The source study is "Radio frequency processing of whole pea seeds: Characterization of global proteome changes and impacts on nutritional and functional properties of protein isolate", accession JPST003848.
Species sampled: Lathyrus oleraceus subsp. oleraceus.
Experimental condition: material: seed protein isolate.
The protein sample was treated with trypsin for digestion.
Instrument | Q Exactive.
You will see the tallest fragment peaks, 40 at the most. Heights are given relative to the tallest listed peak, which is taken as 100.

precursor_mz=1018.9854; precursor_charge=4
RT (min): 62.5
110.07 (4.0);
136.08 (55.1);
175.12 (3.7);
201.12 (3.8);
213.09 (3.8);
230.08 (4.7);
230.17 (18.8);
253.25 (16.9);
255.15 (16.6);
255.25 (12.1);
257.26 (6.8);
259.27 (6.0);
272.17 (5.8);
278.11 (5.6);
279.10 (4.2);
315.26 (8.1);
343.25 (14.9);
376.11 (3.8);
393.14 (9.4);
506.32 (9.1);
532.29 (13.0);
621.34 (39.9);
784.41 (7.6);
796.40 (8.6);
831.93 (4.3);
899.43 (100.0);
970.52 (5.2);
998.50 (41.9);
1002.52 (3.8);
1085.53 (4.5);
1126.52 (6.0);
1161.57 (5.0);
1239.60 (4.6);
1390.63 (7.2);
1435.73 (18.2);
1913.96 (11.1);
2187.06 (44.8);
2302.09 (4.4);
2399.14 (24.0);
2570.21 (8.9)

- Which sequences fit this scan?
  (tmt)-IYDYDVYNDLGNPDSGENHARPVLGGSETYPYPR (99%)

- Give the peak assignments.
  110.07 (Imm-H) | 136.08 (Imm-Y) | 175.12 (y1) | 213.09 (internal-PD) | 230.08 (internal-ND) | 230.17 (cleaved tag) | 255.15 (y2-NH3) | 272.17 (y2) | 278.11 (internal-YN) | 279.10 (internal-YD) | 315.26 (a1) | 343.25 (b1) | 393.14 (internal-YND) | 506.32 (b2) | 532.29 (y4) | 621.34 (b3) | 784.41 (b4) | 796.40 (y6) | 831.93 (y15 2+) | 899.43 (b5) | 998.50 (b6) | 1085.53 (y20-NH3 2+) | 1126.52 (y10) | 1161.57 (b7) | 1239.60 (y11) | 1390.63 (b9) | 1435.73 (y13) | 1913.96 (y17) | 2187.06 (y20) | 2302.09 (y21) | 2399.14 (y22) | 2570.21 (y24)

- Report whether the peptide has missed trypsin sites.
  The peptide contains none.

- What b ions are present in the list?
  b1, b2, b3, b4, b5, b6, b7 and b9.

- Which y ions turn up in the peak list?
  y1, y2, y4, y6, y10, y11, y13, y15, y17, y20, y21, y22 and y24.